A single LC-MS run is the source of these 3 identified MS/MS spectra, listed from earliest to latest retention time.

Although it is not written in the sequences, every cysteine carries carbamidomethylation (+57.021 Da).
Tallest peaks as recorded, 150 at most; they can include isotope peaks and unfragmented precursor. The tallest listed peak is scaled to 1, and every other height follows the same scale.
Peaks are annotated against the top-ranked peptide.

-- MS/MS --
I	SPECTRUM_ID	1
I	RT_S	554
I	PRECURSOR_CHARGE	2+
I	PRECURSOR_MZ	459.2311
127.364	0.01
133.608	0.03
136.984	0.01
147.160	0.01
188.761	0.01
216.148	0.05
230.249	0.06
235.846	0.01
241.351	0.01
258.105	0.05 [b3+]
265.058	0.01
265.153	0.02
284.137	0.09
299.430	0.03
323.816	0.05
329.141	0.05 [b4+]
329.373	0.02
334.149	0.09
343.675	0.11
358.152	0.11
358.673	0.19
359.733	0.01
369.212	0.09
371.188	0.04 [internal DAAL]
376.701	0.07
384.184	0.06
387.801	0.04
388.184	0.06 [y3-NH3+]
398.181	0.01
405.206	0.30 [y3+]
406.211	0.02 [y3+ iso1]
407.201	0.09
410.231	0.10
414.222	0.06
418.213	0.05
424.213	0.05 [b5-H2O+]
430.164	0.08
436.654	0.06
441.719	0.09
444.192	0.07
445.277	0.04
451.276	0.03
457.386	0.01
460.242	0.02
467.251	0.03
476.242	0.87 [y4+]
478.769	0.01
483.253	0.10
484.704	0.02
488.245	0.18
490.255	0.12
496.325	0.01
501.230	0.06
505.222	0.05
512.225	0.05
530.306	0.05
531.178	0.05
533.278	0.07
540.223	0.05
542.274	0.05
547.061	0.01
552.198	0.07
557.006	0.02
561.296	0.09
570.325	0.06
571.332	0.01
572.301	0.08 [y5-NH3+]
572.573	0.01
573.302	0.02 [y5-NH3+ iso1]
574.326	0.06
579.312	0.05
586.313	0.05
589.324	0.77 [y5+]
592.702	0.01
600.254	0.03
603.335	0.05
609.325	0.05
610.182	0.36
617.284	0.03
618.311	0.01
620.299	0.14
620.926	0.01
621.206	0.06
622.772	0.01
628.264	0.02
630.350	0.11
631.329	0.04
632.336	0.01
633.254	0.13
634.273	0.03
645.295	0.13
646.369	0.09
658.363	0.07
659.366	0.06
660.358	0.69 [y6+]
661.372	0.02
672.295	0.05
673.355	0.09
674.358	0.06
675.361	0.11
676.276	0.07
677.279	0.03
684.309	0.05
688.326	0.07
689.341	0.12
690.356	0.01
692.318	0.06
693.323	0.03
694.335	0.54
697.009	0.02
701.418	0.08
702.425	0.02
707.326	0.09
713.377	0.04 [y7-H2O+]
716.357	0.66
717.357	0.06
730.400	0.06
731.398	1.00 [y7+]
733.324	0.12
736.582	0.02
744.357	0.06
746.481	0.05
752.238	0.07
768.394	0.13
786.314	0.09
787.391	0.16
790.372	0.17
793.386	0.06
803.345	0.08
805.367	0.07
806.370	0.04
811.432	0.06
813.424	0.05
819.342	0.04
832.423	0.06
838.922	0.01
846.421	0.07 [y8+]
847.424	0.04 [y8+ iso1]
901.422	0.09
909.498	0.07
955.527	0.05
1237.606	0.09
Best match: ADAALATER, secure
PTMs: none
Precursor mass error: -15.0 ppm
Precursor neutral mass: 916.448 Da
Residues whose order the peaks leave open: T7-R9

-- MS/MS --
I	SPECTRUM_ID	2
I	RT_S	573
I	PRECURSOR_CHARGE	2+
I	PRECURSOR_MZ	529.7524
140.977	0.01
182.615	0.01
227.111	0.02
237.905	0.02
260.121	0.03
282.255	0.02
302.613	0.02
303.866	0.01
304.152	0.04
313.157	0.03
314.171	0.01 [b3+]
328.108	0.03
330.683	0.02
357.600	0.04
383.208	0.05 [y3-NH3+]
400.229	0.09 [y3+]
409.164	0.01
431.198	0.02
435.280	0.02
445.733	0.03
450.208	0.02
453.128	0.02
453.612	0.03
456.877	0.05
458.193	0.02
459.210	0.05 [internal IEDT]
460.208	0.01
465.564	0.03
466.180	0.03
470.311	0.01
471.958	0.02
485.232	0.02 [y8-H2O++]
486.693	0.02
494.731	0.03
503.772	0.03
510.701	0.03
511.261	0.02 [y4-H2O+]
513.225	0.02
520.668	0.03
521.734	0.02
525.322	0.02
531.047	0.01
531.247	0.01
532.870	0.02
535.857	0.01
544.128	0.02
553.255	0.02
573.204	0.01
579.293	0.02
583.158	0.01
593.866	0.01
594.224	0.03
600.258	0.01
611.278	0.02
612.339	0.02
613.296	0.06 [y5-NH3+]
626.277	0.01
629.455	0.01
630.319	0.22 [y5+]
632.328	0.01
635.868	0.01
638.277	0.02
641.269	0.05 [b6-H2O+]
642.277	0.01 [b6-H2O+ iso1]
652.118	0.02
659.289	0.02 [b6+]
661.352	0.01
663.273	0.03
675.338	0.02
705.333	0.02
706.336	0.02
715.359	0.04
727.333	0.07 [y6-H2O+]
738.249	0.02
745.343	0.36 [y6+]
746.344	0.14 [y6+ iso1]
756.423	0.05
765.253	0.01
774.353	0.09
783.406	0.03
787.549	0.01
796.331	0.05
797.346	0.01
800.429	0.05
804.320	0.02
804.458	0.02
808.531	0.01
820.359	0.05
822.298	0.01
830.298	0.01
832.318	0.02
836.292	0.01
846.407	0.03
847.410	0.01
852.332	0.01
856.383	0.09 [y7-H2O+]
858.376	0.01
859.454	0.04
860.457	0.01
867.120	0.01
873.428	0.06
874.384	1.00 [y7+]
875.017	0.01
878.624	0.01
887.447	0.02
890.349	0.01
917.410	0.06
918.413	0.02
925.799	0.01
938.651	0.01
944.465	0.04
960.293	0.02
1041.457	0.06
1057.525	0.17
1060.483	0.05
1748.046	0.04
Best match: AIEDTEPQR, secure
PTMs: none
Precursor mass error: -13.0 ppm
Precursor neutral mass: 1057.490 Da
Residues whose order the peaks leave open: A1-I2, T5-E6, P7-R9

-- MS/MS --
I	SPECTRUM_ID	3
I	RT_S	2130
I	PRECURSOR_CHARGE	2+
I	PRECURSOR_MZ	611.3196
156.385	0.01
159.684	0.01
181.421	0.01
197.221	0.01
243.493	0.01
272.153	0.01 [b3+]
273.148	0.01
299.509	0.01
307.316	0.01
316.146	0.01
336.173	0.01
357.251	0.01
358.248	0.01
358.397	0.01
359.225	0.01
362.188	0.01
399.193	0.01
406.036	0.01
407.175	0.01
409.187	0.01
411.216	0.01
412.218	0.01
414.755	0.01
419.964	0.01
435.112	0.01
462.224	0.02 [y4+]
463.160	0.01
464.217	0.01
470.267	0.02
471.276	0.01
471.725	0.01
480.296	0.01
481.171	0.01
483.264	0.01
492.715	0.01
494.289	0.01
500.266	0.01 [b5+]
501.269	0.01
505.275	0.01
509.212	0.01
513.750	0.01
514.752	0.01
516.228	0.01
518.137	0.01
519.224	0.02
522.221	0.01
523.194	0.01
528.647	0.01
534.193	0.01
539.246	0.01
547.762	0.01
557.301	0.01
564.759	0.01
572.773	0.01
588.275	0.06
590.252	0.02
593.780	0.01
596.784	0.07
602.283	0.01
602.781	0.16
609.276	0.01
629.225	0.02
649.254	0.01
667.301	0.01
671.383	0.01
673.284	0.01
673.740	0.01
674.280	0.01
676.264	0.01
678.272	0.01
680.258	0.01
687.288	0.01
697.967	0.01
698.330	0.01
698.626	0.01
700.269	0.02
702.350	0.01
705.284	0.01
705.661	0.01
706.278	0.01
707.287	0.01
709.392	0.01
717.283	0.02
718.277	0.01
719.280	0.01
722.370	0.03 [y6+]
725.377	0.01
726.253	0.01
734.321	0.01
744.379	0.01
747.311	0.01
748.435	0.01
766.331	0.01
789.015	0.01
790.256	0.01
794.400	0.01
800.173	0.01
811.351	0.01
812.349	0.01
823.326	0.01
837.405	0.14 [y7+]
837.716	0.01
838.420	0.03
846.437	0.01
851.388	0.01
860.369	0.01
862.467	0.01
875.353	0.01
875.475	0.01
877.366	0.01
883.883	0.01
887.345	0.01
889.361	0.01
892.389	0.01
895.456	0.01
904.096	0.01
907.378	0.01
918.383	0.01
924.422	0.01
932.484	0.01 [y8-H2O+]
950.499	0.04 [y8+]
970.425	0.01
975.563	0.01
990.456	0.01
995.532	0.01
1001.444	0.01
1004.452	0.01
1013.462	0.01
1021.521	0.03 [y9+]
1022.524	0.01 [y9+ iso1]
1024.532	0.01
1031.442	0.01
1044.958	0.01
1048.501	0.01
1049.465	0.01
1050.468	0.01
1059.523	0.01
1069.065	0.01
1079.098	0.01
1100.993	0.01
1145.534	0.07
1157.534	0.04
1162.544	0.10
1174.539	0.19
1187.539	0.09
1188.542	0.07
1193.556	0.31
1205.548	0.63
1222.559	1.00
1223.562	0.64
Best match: SLAIDLFETGR, probable
PTMs: none
Precursor mass error: -12.6 ppm
Precursor neutral mass: 1220.625 Da
Residues whose order the peaks leave open: S1-L2, L6-F7, E8-R11

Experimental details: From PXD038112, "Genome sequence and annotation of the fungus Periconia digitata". The sample material stems from Periconia digitata. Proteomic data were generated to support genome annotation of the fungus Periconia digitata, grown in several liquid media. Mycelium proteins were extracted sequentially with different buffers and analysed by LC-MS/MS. Peptides were generated by digestion with trypsin. Instrument | timsTOF Pro.